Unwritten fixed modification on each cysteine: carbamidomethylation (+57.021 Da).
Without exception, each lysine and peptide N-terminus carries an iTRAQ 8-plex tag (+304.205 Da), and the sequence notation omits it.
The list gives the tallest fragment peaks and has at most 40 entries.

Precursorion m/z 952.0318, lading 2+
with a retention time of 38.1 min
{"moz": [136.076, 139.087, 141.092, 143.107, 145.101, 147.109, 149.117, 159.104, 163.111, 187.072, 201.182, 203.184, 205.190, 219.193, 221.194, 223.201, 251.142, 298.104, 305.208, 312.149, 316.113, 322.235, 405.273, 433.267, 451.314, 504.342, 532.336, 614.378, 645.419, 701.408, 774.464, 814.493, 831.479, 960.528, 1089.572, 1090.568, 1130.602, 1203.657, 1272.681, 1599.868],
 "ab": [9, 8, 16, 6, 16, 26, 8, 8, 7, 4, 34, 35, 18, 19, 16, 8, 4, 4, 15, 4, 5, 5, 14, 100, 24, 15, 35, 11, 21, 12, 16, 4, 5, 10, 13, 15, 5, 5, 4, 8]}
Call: QVLEGEEISYK (almost certain, 99%)
Modified residues: only the fixed ones | Molecular formula: C71[13C]14H139N19[15N]2O27 | Calculated monoisotopic mass: 1902.0560 Da | Mass error: -3.6 ppm | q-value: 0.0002
Peak labels:
immonium Y: 136.076
EG internal: 187.072
EGE-H2O internal: 298.104
whole tag: 305.208
EGE internal: 316.113
a1: 405.273
b1: 433.267
y1: 451.314
a2: 504.342
b2: 532.336
y2: 614.378
b3: 645.419
y3: 701.408
b4: 774.464
y4: 814.493
b5: 831.479
b6: 960.528
b7: 1089.572
b7 isotope: 1090.568

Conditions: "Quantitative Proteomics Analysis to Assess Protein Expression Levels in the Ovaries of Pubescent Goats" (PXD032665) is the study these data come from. The sample under study is from Capra hircus. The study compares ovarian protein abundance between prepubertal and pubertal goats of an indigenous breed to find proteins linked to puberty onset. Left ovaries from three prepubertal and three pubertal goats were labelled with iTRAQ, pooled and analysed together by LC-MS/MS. Recorded for this sample: strain: Anhui white goat; material: ovary; itraq mix: prepubertal and pubertal ovaries. The digesting enzyme was trypsin. Analysis was carried out on Q Exactive HF.